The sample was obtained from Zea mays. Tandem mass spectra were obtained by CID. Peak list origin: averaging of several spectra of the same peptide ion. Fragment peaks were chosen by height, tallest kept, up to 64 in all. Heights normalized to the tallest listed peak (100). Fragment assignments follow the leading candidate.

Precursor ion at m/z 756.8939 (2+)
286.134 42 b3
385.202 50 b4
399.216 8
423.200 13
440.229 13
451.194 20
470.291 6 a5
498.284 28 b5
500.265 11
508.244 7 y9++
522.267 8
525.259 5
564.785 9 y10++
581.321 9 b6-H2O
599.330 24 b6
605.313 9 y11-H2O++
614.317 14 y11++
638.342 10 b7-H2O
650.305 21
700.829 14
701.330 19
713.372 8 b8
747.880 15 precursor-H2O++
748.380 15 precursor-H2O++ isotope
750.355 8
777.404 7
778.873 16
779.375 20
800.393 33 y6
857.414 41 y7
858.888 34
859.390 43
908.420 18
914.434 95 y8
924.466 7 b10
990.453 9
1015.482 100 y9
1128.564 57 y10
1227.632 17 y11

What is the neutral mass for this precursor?
A neutral mass of 1511.773 Da follows from (m/z − 1.00728) × 2.

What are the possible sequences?
DAVVLTGGPNWEVR (99%)

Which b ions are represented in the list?
b3, b4, b5, b6, b8 and b10.

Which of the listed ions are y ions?
y6, y7, y8, y9, y10 and y11.